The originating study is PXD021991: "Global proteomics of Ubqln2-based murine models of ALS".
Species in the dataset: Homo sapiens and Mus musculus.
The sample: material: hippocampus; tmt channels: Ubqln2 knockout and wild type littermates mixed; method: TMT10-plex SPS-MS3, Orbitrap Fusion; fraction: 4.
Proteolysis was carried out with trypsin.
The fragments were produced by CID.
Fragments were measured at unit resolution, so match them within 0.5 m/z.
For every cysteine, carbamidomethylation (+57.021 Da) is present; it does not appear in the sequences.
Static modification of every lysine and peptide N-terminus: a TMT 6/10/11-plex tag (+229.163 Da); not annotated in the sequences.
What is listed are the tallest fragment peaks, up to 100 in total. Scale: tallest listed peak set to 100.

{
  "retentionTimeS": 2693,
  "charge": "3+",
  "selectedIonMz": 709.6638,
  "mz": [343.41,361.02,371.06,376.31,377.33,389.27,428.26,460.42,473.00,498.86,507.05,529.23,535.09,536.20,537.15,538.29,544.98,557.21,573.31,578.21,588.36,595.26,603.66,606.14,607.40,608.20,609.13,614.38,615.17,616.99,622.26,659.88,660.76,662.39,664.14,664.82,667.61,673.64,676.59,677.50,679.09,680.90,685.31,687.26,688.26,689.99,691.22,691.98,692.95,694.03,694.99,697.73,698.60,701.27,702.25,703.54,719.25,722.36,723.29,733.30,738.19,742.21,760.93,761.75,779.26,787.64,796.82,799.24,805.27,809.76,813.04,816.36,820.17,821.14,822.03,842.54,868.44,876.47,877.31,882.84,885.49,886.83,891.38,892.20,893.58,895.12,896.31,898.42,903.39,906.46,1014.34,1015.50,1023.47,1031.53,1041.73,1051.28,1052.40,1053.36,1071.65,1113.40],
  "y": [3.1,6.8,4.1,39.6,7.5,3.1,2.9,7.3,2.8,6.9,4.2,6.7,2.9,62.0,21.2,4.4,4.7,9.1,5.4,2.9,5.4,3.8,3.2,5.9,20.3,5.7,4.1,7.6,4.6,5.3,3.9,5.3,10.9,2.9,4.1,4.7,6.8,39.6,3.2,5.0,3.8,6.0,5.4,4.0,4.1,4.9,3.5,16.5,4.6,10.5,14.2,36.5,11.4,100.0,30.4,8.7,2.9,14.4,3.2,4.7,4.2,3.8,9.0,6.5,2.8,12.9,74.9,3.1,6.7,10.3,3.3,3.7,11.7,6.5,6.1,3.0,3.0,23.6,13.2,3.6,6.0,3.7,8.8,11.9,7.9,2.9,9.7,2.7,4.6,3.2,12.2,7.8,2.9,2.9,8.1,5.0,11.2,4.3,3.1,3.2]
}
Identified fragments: 376.31 (y1) | 722.36 (y4) | 896.31 (y6) | 1113.40 (y8) | 557.21 (y8^2+) | 892.20 (y14^2+) | 588.36 (b3) | 701.27 (b4) | 885.49 (b6) | 1014.34 (b7) | 703.54 (b11^2+) | 760.93 (b12^2+) | 796.82 (b13^2+) | 876.47 (b14^2+) | 536.20 (y2 or b8^2+) | 607.40 (y3 or b9-H2O^2+) | 377.33 (y1 isotope) | 702.25 (b4 isotope) | 723.29 (y4 isotope) | 1015.50 (b7 isotope)
Suggested sequence: DQDLPSEGCSSDACK
Estimated confidence: 99%
Could also be: n/a
PTMs: only the fixed ones
Elemental formula: C79[13C]8H141N21[15N]2O34S2
Precursor mass error: +1.6 ppm
Share of listed intensity explained: 47%
Bond coverage: 10 of 14
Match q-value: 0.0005
Protein: DDB1- and CUL4-associated factor 5 (Dcaf5, Q80T85)
Position in protein: 719-733
Observed mass: 2125.970 Da